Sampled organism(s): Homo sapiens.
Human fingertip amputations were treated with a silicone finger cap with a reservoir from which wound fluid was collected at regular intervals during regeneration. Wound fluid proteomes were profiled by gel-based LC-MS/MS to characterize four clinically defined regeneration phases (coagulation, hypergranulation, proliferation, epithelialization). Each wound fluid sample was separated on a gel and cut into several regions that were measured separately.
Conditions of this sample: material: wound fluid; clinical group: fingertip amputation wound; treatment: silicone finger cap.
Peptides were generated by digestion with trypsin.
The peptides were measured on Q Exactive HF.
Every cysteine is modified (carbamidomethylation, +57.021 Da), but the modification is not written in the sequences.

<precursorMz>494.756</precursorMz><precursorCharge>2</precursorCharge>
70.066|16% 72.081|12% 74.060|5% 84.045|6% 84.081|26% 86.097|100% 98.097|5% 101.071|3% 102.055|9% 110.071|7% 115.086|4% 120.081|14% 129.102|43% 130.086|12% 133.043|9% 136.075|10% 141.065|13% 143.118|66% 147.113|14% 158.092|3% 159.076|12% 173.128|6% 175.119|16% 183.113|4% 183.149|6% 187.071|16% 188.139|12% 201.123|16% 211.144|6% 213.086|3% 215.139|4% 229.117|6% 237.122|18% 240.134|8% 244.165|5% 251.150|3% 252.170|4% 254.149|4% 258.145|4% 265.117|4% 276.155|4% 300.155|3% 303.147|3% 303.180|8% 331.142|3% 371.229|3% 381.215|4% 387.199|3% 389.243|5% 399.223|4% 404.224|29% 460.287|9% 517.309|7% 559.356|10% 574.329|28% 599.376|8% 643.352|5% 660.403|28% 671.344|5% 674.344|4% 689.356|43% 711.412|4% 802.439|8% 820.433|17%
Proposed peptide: ADLS(fo)GITGAR
Probability correct: 0.90
Close rivals: none in contention
Modified residues: formylation on S4
Calculated mass: 987.4985 Da
Intensity explained: 37%
Cleavages seen: 7 of 9
Neutral mass: 987.497 Da
Order not shown by the fragments: A1-D2, G8-A9
Fragment ions: 74.060: imm. T | 86.097: imm. L/I | 158.092: y1-NH3 | 159.076: a2 | 175.119: y1 | 187.071: b2 | 300.155: b3 | 303.180: y3 | 387.199: y4-NH3 | 399.223: LS(fo)GI internal | 404.224: y4 | 517.309: y5 | 574.329: y6 | 671.344: y7-H2O | 689.356: y7 | 802.439: y8